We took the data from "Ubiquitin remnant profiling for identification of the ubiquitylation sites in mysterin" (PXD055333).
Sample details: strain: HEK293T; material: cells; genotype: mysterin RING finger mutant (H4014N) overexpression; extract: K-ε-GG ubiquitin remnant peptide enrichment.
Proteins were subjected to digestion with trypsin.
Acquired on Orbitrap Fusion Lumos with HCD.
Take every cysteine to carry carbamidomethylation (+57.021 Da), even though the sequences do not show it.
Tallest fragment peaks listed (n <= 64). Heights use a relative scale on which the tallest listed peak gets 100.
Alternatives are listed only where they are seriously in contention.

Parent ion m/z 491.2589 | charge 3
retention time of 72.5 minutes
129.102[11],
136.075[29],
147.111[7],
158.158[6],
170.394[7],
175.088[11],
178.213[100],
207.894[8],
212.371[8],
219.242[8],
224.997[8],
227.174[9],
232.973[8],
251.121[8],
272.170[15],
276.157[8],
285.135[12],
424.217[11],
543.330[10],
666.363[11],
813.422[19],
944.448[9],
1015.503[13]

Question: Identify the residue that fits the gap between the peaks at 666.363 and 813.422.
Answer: The spacing of 147.059 matches phenylalanine (F), whose residue mass is 147.068.

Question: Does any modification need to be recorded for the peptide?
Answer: Yes, report a diglycine remnant of ubiquitin on K8.

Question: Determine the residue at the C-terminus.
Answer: K, lysine.

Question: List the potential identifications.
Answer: ETLLAMFK[+114.0429]YNK
Conf.: high, 99%

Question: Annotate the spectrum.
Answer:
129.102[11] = y1-H2O,
136.075[29] = imm(Y),
147.111[7] = y1,
158.158[6] = ?,
170.394[7] = ?,
175.088[11] = ?,
178.213[100] = ?,
207.894[8] = ?,
212.371[8] = ?,
219.242[8] = ?,
224.997[8] = ?,
227.174[9] = ?,
232.973[8] = ?,
251.121[8] = ?,
272.170[15] = ?,
276.157[8] = ?,
285.135[12] = ?,
424.217[11] = y3,
543.330[10] = ?,
666.363[11] = y4,
813.422[19] = y5,
944.448[9] = y6,
1015.503[13] = y7

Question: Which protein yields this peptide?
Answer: Threonine--tRNA ligase 1, cytoplasmic (TARS1, P26639), residues 224 to 234.

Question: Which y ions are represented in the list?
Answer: y1, y3, y4, y5, y6 and y7.